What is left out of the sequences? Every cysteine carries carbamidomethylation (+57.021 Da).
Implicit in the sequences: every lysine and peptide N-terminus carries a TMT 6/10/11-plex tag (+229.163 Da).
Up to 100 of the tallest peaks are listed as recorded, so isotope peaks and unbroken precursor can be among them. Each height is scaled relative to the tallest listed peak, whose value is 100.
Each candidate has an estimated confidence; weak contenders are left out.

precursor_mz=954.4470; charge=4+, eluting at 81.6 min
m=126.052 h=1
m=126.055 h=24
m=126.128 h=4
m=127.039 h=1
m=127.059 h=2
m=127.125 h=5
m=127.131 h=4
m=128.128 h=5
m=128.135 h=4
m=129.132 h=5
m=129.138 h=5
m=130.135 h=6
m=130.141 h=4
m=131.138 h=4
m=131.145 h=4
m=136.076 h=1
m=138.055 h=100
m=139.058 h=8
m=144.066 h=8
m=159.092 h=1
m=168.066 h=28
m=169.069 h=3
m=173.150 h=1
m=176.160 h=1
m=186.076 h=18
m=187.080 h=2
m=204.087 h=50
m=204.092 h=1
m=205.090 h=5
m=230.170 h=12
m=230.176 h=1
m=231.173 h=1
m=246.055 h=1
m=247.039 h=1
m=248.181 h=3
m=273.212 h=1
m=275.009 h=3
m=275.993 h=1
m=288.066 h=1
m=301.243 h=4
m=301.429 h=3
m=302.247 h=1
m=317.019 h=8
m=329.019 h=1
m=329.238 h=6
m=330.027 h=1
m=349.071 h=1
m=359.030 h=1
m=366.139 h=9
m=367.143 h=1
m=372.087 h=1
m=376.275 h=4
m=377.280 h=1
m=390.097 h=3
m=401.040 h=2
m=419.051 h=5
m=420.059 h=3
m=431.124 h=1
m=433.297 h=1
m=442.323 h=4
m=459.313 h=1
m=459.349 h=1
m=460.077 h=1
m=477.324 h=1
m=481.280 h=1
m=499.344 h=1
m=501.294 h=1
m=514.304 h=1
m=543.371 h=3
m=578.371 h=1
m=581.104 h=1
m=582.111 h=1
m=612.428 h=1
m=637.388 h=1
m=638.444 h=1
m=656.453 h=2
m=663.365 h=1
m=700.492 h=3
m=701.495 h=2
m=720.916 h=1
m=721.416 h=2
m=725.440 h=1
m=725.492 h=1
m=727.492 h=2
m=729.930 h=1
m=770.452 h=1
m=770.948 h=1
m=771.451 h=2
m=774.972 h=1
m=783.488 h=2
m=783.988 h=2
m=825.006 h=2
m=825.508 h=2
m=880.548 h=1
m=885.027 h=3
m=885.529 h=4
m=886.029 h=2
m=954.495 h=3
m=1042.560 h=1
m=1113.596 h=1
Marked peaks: 376.275 y1+ | 477.324 y2+ | 578.371 y3+ | 725.440 y4+ | 329.238 b1+ | 442.323 b2+ | 543.371 b3+ | 656.453 b4+ | 727.492 b5+ | 459.313 y2-H2O+ | 301.243 a1+ | 138.055 oxonium HexNAc fragment | 144.066 oxonium HexNAc fragment | 168.066 oxonium HexNAc-2H2O | 186.076 oxonium HexNAc-H2O | 204.087 oxonium HexNAc | 366.139 oxonium HexHexNAc | 783.488 Y0++ | 885.027 Y1++ | 230.170 whole tag | 126.128 tag reporter | 127.125 tag reporter | 127.131 tag reporter | 128.128 tag reporter | 128.135 tag reporter | 129.132 tag reporter | 129.138 tag reporter | 130.135 tag reporter | 130.141 tag reporter | 131.138 tag reporter | 131.145 tag reporter | 139.058 oxonium HexNAc fragment 13C | 169.069 oxonium HexNAc-2H2O 13C | 187.080 oxonium HexNAc-H2O 13C | 205.090 oxonium HexNAc 13C | 231.173 whole tag 13C | 302.247 a1+ 13C | 367.143 oxonium HexHexNAc 13C | 377.280 y1+ 13C | 783.988 Y0++ 13C | 885.529 Y1++ 13C | 886.029 Y1++ 13C2
Best match: VLTLANFTTK with an N-glycan of about 2247 Da, composition not settled, taking the precursor as the M+2 isotope peak (90%)
Measured neutral mass: 3813.759 Da

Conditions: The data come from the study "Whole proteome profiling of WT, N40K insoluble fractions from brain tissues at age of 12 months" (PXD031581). Taxon: Mus musculus. Sample conditions: run type: fraction series; material: hippocampus; time: 12 months of age; extract: RIPA-insoluble fraction (8 M urea, 2% SDS); tmt mix: wild type and N40K transgenic; fraction: 32. Digestion of the proteins employed trypsin. The instrument in this experiment was Q Exactive HF; ions were fragmented by HCD.